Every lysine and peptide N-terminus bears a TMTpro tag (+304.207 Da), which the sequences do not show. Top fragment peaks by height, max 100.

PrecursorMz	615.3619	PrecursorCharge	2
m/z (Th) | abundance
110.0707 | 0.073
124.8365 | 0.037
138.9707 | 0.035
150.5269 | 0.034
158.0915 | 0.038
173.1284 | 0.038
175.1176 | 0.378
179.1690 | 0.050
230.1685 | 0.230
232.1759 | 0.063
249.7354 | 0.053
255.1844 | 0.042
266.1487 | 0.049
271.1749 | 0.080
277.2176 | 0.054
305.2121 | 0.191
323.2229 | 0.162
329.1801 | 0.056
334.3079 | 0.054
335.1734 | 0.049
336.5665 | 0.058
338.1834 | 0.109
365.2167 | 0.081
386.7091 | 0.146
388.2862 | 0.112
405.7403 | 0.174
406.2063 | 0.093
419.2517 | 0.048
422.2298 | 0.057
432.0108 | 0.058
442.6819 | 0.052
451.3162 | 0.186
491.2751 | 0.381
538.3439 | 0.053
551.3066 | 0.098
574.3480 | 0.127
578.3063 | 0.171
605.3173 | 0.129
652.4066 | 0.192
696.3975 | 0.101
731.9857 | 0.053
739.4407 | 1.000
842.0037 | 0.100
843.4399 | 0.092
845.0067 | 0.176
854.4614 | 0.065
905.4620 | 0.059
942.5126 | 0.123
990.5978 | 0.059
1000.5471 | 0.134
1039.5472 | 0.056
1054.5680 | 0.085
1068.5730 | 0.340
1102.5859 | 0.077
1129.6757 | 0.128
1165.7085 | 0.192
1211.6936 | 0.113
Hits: {"ADSPPAVIR": "99%"}
Modifications: only the fixed ones
Chemical formula: C48[13C]7H93N13[15N]2O16
Calculated mass: 1228.7100 Da
Precursor error: -0.6 ppm
Intensity explained: 40%
Cleavages seen: 6 of 8
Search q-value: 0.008
Protein match: Nascent polypeptide-associated complex subunit alpha, muscle-specific form (Naca, P70670)
Location: 563-571
Neutral mass: 1228.709 Da
Residues the ladder does not order: P4-A6
Peak labels: {"158.0915": "y1-NH3", "175.1176": "y1", "266.1487": "PPA internal", "271.1749": "y2-NH3", "305.2121": "intact tag", "365.2167": "PPAV internal", "491.2751": "b2", "578.3063": "b3", "652.4066": "y6", "739.4407": "y7", "843.4399": "b6", "854.4614": "y8", "942.5126": "b7"}

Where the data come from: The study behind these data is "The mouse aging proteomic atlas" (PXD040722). Sample: Mus musculus. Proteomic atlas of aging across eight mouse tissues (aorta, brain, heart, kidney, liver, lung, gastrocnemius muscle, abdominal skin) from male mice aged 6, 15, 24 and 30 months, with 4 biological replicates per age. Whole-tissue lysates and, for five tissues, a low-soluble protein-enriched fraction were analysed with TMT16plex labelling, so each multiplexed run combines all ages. Recorded for this sample: strain: C57BL/6J; genotype: wild type; mixed in run: ages 6, 15, 24 and 30 months. Proteins were proteolysed with trypsin. Spectra from Orbitrap Fusion Lumos.